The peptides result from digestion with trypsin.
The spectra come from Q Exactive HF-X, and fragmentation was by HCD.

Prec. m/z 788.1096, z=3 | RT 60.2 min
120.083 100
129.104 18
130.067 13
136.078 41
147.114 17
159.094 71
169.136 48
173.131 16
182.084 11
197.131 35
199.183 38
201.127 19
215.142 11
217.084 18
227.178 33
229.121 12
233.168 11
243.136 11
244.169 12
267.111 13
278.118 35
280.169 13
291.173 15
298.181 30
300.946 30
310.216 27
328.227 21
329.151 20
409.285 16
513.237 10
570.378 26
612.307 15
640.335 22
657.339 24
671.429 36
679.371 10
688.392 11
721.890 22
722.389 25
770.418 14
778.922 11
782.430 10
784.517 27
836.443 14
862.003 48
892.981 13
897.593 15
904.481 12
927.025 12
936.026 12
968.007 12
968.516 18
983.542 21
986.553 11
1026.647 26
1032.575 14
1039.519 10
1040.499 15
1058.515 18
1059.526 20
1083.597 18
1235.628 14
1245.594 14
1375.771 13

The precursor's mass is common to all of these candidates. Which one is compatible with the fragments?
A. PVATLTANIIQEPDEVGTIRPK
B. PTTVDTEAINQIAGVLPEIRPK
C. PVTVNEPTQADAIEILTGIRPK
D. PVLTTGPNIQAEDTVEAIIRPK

Choice C (PVTVNEPTQADAIEILTGIRPK).

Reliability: very high
Peak annotations:
y1-H2O	129.104
y1	147.114
a2	169.136
b2	197.131
y2	244.169
b3-H2O	280.169
b3	298.181
int. ILT-H2O	310.216
int. ILT	328.227
int. PTQAD	513.237
y5	570.378
b6	640.335
y6	671.429
precursor-NH3^3	782.430
y7	784.517
y16^2	862.003
y8	897.593
y18^2	983.542
y9	1026.647
y20^2	1083.597